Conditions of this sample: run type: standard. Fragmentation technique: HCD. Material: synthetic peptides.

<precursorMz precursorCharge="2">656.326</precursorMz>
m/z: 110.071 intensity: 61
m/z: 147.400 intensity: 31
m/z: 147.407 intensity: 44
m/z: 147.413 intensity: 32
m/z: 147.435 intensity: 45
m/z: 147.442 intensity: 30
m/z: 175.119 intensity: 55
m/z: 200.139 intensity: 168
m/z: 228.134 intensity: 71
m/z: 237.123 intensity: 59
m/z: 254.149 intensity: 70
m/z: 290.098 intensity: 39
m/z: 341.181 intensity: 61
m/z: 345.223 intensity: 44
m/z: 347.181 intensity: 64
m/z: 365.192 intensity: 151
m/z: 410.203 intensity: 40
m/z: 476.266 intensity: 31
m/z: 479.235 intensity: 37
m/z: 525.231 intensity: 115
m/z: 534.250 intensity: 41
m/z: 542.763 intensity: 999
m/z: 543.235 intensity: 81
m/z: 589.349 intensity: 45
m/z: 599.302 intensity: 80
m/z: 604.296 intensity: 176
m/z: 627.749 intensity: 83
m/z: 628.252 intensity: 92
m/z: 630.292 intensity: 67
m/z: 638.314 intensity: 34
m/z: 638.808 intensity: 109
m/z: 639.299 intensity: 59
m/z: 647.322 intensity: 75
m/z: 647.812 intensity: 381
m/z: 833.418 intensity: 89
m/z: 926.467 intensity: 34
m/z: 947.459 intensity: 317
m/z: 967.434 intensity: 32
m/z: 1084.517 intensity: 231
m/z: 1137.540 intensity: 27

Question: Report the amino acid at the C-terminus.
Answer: Residue: arginine (R).

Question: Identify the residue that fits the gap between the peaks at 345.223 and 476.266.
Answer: The residue matching the gap of 131.043 is methionine (M), residue mass 131.040.

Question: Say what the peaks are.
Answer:
  110.07 imm(H)
  175.12 y1
  200.14 a2
  228.13 b2
  345.22 y3
  347.18 b3-H2O
  365.19 b3
  476.27 y4
  479.24 b4
  534.25 y9-NH3²⁺
  542.76 y9²⁺
  589.35 y5
  599.30 y10²⁺
  647.32 prec-H2O²⁺
  647.81 prec-NH3²⁺
  833.42 y7
  947.46 y8
  967.43 b8
  1084.52 y9
  1137.54 b10

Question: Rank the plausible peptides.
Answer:
1. NIHNDELMGIR 0.99